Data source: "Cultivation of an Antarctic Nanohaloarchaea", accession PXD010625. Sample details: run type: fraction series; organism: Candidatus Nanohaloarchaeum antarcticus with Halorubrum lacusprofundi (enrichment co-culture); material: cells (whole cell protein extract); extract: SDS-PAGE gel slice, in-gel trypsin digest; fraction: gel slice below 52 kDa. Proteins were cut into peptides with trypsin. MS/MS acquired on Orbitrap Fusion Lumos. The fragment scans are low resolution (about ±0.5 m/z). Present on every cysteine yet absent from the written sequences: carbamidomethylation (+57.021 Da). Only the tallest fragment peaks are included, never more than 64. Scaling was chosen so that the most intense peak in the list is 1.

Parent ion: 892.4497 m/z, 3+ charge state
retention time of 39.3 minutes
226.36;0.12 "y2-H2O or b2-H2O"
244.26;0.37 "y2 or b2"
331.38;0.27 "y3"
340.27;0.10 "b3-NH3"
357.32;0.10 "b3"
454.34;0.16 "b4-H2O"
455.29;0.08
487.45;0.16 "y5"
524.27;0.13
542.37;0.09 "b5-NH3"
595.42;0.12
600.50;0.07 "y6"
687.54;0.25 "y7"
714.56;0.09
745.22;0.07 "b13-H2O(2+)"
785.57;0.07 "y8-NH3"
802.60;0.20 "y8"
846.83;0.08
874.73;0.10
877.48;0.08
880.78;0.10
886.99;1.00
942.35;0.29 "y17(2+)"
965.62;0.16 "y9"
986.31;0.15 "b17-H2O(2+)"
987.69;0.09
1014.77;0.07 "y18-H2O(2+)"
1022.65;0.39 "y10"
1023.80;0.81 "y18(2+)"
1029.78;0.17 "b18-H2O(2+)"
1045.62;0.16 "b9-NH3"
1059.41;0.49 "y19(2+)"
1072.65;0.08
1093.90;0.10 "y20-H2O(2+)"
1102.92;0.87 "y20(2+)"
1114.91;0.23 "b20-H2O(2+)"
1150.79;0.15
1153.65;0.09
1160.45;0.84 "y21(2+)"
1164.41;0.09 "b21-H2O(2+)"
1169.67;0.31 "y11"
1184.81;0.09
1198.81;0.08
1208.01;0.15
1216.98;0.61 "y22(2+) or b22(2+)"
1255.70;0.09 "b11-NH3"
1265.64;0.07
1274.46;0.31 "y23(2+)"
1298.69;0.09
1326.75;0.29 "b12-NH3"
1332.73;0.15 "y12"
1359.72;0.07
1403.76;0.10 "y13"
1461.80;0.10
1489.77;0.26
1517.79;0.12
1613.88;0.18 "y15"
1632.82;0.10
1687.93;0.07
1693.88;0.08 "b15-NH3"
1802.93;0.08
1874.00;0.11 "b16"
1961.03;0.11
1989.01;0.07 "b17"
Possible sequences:
  QDLDSAYIRPLAYFGYDSLGVSPK: firm
Mods: none
Error: -0.2 ppm
Share of listed intensity explained: 72%
Backbone bonds with an ion: 17 of 23
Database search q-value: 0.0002
Observed mass: 2674.327 Da